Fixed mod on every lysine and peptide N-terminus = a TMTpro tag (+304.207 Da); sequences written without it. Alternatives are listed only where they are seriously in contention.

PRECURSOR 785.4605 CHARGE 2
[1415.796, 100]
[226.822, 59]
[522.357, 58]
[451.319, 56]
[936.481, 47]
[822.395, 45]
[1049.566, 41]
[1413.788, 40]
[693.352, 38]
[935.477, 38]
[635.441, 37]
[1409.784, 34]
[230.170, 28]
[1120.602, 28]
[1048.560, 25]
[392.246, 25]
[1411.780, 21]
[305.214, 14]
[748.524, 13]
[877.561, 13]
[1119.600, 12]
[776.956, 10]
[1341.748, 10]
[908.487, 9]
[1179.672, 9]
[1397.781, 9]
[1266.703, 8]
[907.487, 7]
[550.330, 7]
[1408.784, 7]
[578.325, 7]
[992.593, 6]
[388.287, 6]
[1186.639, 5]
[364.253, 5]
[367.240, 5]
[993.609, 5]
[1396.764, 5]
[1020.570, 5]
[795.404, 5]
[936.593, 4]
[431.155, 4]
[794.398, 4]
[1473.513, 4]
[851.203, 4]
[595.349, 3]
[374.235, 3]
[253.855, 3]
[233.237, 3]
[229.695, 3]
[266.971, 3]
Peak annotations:
y1: 451.319
y2: 522.357
y3: 635.441
y4: 748.524
y5: 877.561
y6: 992.593
b1: 392.246
b2: 578.325
b3: 693.352
b4: 822.395
b5: 935.477
b6: 1048.560
b7: 1119.600
a1: 364.253
a2: 550.330
a4: 794.398
a5: 907.487
a6: 1020.570
int(WDE): 431.155
tag ion: 305.214
Match: SWDEIIAK
Conf.: high, 99%
Other contenders: -
Elemental formula: C60[13C]14H118N12[15N]4O20
Precursor error: +0.3 ppm
Explained intensity: 45%
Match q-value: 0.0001
Precursor neutral mass: 1568.906 Da
Stretches of unproven order: none

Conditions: The digestion used trypsin. Instrument used: Orbitrap Fusion Lumos.